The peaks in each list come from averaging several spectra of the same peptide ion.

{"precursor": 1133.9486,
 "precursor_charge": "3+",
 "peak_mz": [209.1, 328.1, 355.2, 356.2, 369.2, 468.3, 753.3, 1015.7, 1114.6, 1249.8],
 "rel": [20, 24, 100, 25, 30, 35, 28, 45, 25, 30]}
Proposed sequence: AVALLPEHALVGLVTFGTQ[Deamidated]VHLHELGFSDLSK [weak]
Labelled peaks: 355.2 [b4], 356.2 [b4 M+1], 468.3 [b5], 753.3 [y7], 1015.7 [b10], 1114.6 [b11], 1249.8 [y23^2]

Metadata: Origin (species): Zea mays. Fragmentation by HCD. Expect fragment mass errors of up to 0.5 m/z.